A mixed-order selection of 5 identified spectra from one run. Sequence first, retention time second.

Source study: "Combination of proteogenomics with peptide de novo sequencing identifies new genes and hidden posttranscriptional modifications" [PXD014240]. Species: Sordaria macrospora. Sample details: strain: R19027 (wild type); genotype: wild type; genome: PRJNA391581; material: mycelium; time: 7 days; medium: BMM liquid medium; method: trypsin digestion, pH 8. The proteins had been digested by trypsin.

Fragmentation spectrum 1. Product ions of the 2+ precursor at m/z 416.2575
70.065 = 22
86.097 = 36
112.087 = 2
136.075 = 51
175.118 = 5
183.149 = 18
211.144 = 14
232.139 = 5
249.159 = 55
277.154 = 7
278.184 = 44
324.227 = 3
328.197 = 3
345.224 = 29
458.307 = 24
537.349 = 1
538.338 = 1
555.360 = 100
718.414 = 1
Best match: IYPLIGR
Conf.: 99%
Peak identities: {"y1+": 175.12, "y2+": 232.14, "y3+": 345.22, "y4+": 458.31, "y5+": 555.36, "y5++": 278.18, "b2+": 277.15, "y3-NH3+": 328.20, "y5-NH3+": 538.34, "a2+": 249.16, "int. PL-CO": 183.15, "int. PL": 211.14, "int. PLI": 324.23, "P immonium": 70.07, "L/I immonium": 86.10, "R-NH3 immonium": 112.09, "Y immonium": 136.08}
Retention time: 41.8 min

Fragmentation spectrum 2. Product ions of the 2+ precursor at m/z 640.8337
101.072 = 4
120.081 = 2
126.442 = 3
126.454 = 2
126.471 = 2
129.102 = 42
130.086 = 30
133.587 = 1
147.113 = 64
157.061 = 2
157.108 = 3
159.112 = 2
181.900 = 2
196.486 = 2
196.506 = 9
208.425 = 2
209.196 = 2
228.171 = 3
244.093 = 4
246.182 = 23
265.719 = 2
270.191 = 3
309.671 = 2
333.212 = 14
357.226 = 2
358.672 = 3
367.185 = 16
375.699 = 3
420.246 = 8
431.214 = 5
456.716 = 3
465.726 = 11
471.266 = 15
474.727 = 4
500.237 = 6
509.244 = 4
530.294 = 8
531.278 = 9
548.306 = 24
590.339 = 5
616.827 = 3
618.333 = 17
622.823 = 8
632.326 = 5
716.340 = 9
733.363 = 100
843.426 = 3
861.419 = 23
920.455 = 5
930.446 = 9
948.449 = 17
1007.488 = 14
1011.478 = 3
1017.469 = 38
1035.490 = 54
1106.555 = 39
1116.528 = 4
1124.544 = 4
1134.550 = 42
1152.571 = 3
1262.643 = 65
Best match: RLSNFDQSSVK
Conf.: 99%
Peak identities: {"y1+": 147.11, "y2+": 246.18, "y3+": 333.21, "y4+": 420.25, "y5+": 548.31, "y9+": 1011.48, "y10+": 1124.54, "b2+": 270.19, "b3+": 357.23, "b4+": 471.27, "b5+": 618.33, "b5++": 309.67, "b6+": 733.36, "b6++": 367.19, "b7+": 861.42, "b7++": 431.21, "b8+": 948.45, "b8++": 474.73, "b9+": 1035.49, "b10+": 1134.55, "y1-H2O+": 129.10, "y1-NH3+": 130.09, "y2-H2O+": 228.17, "y5-H2O+": 530.29, "y5-NH3+": 531.28, "y10-H2O+": 1106.56, "b6-NH3+": 716.34, "b6-NH3++": 358.67, "b8-H2O+": 930.45, "b8-H2O++": 465.73, "b9-H2O+": 1017.47, "b9-H2O++": 509.24, "b10-H2O+": 1116.53, "a5+": 590.34, "a8+": 920.46, "a9+": 1007.49, "prec-NH3++": 632.33, "int. DQ": 244.09, "Q immonium": 101.07, "F immonium": 120.08}
Retention time: 11.7 min

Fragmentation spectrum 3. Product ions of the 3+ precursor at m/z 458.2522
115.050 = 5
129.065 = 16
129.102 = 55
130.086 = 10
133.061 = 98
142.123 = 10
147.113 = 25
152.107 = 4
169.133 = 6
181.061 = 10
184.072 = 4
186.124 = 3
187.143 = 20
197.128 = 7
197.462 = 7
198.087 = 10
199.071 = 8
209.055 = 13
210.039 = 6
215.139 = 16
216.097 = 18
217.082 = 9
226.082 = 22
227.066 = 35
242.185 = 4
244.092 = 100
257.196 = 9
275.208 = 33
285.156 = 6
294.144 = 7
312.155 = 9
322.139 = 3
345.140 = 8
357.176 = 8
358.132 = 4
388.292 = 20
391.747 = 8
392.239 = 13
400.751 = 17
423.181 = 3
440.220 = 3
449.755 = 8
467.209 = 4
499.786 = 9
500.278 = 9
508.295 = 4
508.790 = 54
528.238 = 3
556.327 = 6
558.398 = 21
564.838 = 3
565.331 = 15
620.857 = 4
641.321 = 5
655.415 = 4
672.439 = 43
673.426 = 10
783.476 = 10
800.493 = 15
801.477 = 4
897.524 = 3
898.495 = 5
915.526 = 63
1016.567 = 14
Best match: DQLTN[Deamidated]QNVAIKK
Conf.: 90%
Runners-up: DQLTNQ[Deamidated]NVAIKK - 5%
Too few site-determining ions to place the modification firmly.
Peak identities (first sequence): {"y1+": 147.11, "y2+": 275.21, "y3+": 388.29, "y5+": 558.40, "y6+": 672.44, "y7+": 800.49, "y7++": 400.75, "y8+": 915.53, "y9+": 1016.57, "y9++": 508.79, "y10++": 565.33, "b2+": 244.09, "b3+": 357.18, "y1-H2O+": 129.10, "y1-NH3+": 130.09, "y2-H2O+": 257.20, "y6-NH3+": 655.42, "y7-NH3+": 783.48, "y7-NH3++": 392.24, "y8-NH3+": 898.50, "y8-NH3++": 449.76, "y9-H2O++": 499.79, "y9-NH3++": 500.28, "y10-H2O++": 556.33, "b2-H2O+": 226.08, "b2-NH3+": 227.07, "a2+": 216.10, "int. LT-CO": 187.14, "int. LT-H2O": 197.13, "int. TN[Deamidated]-H2O": 199.07, "int. LT": 215.14, "int. TN[Deamidated]": 217.08, "int. IK": 242.19, "int. NVA": 285.16, "int. TN[Deamidated]Q": 345.14}
Retention time: 19.1 min

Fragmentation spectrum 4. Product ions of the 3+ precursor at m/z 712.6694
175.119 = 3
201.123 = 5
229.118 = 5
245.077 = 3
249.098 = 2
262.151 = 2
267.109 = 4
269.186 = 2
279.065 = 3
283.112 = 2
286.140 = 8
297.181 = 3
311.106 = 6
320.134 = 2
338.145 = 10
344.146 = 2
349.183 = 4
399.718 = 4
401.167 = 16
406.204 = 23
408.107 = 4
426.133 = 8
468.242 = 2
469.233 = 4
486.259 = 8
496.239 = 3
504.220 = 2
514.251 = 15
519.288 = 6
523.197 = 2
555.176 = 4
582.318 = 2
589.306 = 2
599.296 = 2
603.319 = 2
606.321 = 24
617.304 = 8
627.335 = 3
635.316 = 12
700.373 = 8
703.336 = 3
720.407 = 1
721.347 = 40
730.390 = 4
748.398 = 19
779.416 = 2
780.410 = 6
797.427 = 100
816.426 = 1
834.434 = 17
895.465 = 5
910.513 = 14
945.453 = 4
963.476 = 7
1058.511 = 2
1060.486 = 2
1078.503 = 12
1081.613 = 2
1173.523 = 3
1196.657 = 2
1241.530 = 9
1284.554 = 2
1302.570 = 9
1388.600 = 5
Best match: EHAPSIIFM[Dioxidation]DEIDSIGSSR
Conf.: 90%
Peak identities: {"y1+": 175.12, "y2+": 262.15, "y3+": 349.18, "y4+": 406.20, "y5+": 519.29, "y6+": 606.32, "y7+": 721.35, "y8+": 834.43, "y9+": 963.48, "y10+": 1078.50, "y11+": 1241.53, "y12+": 1388.60, "b2+": 267.11, "b3+": 338.15, "b6+": 635.32, "b7+": 748.40, "b8+": 895.47, "b10+": 1173.52, "b11+": 1302.57, "y7-H2O+": 703.34, "y8-H2O+": 816.43, "y10-H2O+": 1060.49, "b2-H2O+": 249.10, "b3-H2O+": 320.13, "b5-H2O+": 504.22, "b6-H2O+": 617.30, "b7-H2O+": 730.39, "b11-H2O+": 1284.55, "a7+": 720.41, "int. SI": 201.12, "int. ID": 229.12, "int. DE": 245.08, "int. M[Dioxidation]D": 279.07, "int. FM[Dioxidation]-CO": 283.11, "int. FM[Dioxidation]": 311.11, "int. M[Dioxidation]DE": 408.11, "int. FM[Dioxidation]D": 426.13, "int. FM[Dioxidation]DE": 555.18}
Retention time: 64.8 min

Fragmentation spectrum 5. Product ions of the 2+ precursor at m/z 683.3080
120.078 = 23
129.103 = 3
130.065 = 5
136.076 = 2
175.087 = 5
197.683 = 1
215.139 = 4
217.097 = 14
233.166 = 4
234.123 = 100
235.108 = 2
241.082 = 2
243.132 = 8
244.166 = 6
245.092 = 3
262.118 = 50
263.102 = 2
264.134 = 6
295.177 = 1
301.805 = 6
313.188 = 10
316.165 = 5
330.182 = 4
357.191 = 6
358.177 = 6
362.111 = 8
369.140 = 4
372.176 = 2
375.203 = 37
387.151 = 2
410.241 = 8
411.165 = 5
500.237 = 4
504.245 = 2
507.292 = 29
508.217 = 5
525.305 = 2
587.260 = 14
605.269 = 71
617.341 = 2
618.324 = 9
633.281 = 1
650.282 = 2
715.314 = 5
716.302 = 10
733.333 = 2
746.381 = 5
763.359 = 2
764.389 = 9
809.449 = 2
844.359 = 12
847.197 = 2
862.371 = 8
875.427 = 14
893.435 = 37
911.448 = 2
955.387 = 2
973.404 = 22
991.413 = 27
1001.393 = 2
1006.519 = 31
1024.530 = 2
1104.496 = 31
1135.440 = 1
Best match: NFIEEQPPS[Phospho]PK
Conf.: 98%
Peak identities: {"y2+": 244.17, "y3+": 411.17, "y4+": 508.22, "y5+": 605.27, "y6+": 733.33, "y7+": 862.37, "y8+": 991.41, "y9+": 1104.50, "b2+": 262.12, "b3+": 375.20, "b4+": 504.25, "b5+": 633.28, "y1-H2O+": 129.10, "y3-H3PO4+": 313.19, "y4-H3PO4+": 410.24, "y5-H3PO4+": 507.29, "y5-H2O+": 587.26, "y6-H2O+": 715.31, "y6-NH3+": 716.30, "y7-H3PO4+": 764.39, "y7-H2O+": 844.36, "y8-H3PO4+": 893.44, "y8-H2O+": 973.40, "y9-H3PO4+": 1006.52, "b2-NH3+": 245.09, "b3-H2O+": 357.19, "b3-NH3+": 358.18, "a2+": 234.12, "int. IE-CO": 215.14, "int. IE": 243.13, "int. PPS[Phospho]": 362.11, "int. EEQ-H2O": 369.14, "int. IEE": 372.18, "int. EEQ": 387.15, "int. IEEQ": 500.24}
Retention time: 42.4 min